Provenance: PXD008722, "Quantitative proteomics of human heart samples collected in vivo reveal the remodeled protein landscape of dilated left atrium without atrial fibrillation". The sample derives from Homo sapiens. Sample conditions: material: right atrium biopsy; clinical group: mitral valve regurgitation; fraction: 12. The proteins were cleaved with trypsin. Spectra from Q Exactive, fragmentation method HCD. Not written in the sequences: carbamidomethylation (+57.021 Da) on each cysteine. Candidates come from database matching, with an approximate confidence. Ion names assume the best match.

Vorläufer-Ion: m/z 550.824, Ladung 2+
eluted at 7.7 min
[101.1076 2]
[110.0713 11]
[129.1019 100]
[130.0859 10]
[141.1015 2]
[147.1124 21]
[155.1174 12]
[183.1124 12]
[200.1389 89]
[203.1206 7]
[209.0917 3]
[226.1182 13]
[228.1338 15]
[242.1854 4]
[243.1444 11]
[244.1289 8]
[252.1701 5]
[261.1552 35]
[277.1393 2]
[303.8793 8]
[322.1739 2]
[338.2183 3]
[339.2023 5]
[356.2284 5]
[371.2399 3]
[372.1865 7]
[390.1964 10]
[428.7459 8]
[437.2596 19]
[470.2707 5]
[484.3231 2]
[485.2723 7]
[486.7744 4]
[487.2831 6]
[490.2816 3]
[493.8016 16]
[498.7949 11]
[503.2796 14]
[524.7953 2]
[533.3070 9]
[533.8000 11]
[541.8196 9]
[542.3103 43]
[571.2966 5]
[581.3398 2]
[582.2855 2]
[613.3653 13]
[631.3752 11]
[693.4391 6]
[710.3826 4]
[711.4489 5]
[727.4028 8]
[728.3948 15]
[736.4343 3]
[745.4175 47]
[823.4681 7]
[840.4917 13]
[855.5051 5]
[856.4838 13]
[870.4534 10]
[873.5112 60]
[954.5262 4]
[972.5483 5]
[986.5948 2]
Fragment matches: [(147.1124, "y1 +K"), (261.1552, "y2 +N"), (390.1964, "y3 +E"), (503.2796, "y4 +I"), (631.3752, "y5 +K"), (745.4175, "y6 +N"), (873.5112, "y7 +K"), (437.2596, "y7++"), (986.5948, "y8 +L"), (493.8016, "y8++"), (228.1338, "b2 +NL"), (356.2284, "b3 +K"), (470.2707, "b4 +N"), (711.4489, "b6 +KI"), (840.4917, "b7 +E"), (954.5262, "b8 +N"), (129.1019, "y1-H2O"), (130.0859, "y1-NH3"), (243.1444, "y2-H2O"), (244.1289, "y2-NH3"), (372.1865, "y3-H2O"), (485.2723, "y4-H2O"), (613.3653, "y5-H2O"), (727.4028, "y6-H2O"), (728.3948, "y6-NH3"), (855.5051, "y7-H2O"), (856.4838, "y7-NH3"), (428.7459, "y7-NH3++"), (338.2183, "b3-H2O"), (339.2023, "b3-NH3"), (581.3398, "b5-NH3"), (693.4391, "b6-H2O"), (823.4681, "b7-NH3"), (200.1389, "a2"), (541.8196, "precursor-H2O++"), (542.3103, "precursor-NH3++"), (242.1854, "internal-LK"), (371.2399, "internal-KNK"), (484.3231, "internal-LKNK"), (101.1076, "imm K")]
Ranking:
  NLKNKIENK (possible, 50%)
  NLKNKLENK (possible, 50%)
Precursor neutral mass: 1099.633 Da